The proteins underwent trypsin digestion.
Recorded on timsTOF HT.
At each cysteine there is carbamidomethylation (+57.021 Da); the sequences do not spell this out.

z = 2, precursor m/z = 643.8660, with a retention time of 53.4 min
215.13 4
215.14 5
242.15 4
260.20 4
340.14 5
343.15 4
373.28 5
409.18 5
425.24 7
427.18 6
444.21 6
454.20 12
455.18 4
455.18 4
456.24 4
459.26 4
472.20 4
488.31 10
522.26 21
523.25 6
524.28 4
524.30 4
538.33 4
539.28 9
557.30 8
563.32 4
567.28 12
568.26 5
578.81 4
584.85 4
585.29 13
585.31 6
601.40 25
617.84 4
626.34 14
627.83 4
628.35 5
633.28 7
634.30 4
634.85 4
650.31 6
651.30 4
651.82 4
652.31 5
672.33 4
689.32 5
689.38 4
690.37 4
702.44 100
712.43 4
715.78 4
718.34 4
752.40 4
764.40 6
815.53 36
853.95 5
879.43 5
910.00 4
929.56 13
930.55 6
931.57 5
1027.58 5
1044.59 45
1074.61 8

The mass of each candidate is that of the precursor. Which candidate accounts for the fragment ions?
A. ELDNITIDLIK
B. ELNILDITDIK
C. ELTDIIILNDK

ELDNITIDLIK, choice A. The number of matched b and y ions is 10 for A, 3 for B and 1 for C.

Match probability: 99%
What each peak is: 215.14 a2 | 260.20 y2 | 373.28 y3 | 444.21 a4 | 454.20 b4-H2O | 455.18 b4-NH3 | 456.24 int. LDNI | 472.20 b4 | 488.31 y4 | 557.30 a5 | 567.28 b5-H2O | 568.26 b5-NH3 | 585.29 b5 | 601.40 y5 | 634.85 parent-H2O(2+) | 702.44 y6 | 815.53 y7 | 929.56 y8 | 1027.58 y9-NH3 | 1044.59 y9